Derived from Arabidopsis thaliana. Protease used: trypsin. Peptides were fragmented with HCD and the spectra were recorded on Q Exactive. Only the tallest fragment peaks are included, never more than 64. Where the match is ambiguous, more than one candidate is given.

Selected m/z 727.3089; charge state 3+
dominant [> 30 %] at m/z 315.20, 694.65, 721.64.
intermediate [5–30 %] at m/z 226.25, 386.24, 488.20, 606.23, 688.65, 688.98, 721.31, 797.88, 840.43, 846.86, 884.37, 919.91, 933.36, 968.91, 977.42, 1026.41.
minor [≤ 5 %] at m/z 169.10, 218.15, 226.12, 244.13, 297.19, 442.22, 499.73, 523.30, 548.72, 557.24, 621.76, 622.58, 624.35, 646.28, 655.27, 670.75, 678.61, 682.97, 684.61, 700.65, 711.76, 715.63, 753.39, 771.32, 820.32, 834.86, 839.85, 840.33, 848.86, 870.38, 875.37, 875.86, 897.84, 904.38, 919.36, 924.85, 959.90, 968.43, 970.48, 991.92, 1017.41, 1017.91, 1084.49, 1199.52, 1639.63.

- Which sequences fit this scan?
  KDEDVRAS[Phospho]DDESETHAPAK
Estimated probability: 0.99
Other possibilities: none

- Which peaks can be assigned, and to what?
  int. AP 169.10 | y2 218.15 | b2-H2O 226.12 | b2 244.13 | y3-H2O 297.19 | y3 315.20 | y4 386.24 | b8-H3PO4++ 442.22 | b4 488.20 | b9-H3PO4++ 499.73 | y5 523.30 | b9++ 548.72 | b10-H3PO4++ 557.24 | b10++ 606.23 | b11-H3PO4++ 621.76 | y6 624.35 | b11++ 670.75 | y18+++ 684.61 | parent-H3PO4+++ 694.65 | parent-H2O+++ 721.31 | parent-NH3+++ 721.64 | y7 753.39 | y15-H3PO4++ 797.88 | y15++ 846.86 | b15-H3PO4++ 848.86 | b16-H3PO4++ 884.37 | b15++ 897.84 | y16++ 904.38 | y17-H3PO4++ 919.91 | b16-NH3++ 924.85 | b16++ 933.36 | y17-H2O++ 959.90 | b18-H3PO4++ 968.43 | y17++ 968.91 | y18-H3PO4++ 977.42 | b18++ 1017.41 | y18-NH3++ 1017.91 | y18++ 1026.41 | y10 1084.49 | y11 1199.52